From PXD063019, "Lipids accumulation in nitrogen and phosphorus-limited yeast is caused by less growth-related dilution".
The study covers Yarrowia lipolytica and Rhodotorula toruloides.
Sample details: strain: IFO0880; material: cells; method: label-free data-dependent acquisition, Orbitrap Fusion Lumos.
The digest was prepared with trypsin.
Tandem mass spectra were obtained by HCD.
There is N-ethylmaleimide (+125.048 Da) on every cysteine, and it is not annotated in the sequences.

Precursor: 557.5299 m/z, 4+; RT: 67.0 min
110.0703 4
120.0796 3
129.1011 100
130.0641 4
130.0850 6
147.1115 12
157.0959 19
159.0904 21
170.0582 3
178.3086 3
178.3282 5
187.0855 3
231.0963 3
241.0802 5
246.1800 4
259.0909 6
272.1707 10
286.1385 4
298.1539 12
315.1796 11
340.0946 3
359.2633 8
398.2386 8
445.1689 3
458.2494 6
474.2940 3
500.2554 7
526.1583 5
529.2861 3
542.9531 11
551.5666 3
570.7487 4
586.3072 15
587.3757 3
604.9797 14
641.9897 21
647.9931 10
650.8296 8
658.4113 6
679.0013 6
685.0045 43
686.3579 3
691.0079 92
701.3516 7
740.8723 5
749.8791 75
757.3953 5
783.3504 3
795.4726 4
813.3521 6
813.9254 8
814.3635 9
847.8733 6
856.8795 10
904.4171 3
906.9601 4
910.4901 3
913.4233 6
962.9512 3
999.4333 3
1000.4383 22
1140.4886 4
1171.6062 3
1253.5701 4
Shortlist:
1) GVEEWKPTEGGFN[+0.9840]HAIDLVK [99%]
Modifications: deamidation on N13
Cleavages seen: 17 of 19
Measured neutral mass: 2226.090 Da
Order not fixed by the main ion series: G1-V2
Peak identities: imm(H) at 110.07 | imm(F) at 120.08 | a2 at 129.10 | y1-NH3 at 130.09 | y1 at 147.11 | b2 at 157.10 | imm(W) at 159.09 | internal-TE at 231.10 | internal-EE-H2O at 241.08 | y2 at 246.18 | internal-EE at 259.09 | b3 at 286.14 | internal-WK at 315.18 | y3 at 359.26 | y7^2 at 398.24 | internal-EEW at 445.17 | y4 at 474.29 | y14^3 at 500.26 | y9^2 at 529.29 | y15^3 at 542.95 | y11^2 at 586.31 | y5 at 587.38 | y16^3 at 604.98 | y17^3 at 647.99 | y12^2 at 650.83 | y6 at 658.41 | y18^3 at 691.01 | y13^2 at 701.35 | y14-H2O^2 at 740.87 | y14^2 at 749.88 | y7 at 795.47 | y15^2 at 813.93 | y16^2 at 906.96 | y8 at 910.49 | y11 at 1171.61